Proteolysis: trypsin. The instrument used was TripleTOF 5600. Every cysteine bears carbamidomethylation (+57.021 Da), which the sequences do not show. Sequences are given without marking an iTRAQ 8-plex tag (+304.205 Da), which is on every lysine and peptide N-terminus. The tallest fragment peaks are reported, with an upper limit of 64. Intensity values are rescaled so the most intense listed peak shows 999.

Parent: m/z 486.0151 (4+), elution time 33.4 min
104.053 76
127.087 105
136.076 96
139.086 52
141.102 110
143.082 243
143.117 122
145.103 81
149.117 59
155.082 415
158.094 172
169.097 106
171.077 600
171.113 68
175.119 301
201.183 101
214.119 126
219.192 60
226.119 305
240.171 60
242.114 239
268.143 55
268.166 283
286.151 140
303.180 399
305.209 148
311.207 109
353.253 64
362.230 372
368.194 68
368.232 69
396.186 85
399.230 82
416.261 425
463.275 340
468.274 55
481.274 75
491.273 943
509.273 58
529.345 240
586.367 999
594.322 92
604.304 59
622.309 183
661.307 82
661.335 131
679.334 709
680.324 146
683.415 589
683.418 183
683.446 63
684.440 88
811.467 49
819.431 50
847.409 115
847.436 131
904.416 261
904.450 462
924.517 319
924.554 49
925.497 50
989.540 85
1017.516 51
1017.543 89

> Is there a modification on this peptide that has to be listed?
Yes, it has oxidation on P9.

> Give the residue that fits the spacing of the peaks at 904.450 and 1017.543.
The residue matching the gap of 113.093 is leucine or isoleucine (L/I), residue mass 113.084.

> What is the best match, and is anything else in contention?
GEMGPAGIP[Oxidation]GAPGLIGAR
Estimated confidence: 0.99

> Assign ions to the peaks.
{"586.367": "y_6", "491.273": "b_2", "679.334": "b_4", "171.077": "internal P[Oxidation]G", "904.450": "b_7", "416.261": "y_4", "155.082": "internal GP", "303.180": "y_3", "362.230": "b_1", "463.275": "a_2", "924.517": "y_10", "226.119": "internal GPA", "175.119": "y_1", "268.166": "internal PGL", "143.082": "internal P[Oxidation]G-CO", "529.345": "y_5", "242.114": "internal P[Oxidation]GA", "683.418": "y_7", "622.309": "b_3", "158.094": "y_1-NH3", "305.209": "tag ion", "286.151": "y_3-NH3", "847.436": "b_6", "661.335": "b_4-H2O", "143.117": "internal GI-CO", "141.102": "internal PA-CO", "169.097": "internal PA", "127.087": "internal GP-CO", "594.322": "a_3", "1017.543": "b_8", "989.540": "a_8", "396.186": "internal P[Oxidation]GAPG", "399.230": "y_4-NH3", "104.053": "imm(M)", "171.113": "internal GI", "604.304": "b_3-H2O", "509.273": "internal PAGIP[Oxidation]G", "819.431": "a_6", "811.467": "y_9"}

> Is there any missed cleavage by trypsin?
It has none.

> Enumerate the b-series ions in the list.
b1, b2, b3, b4, b6, b7 and b8.

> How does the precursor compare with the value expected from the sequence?
m/z (calc) = 486.0187; error = -7.4 ppm.

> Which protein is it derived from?
Collagen type III alpha 1 chain (COL3A1, A0ABI7YMF6), residues 401 to 418.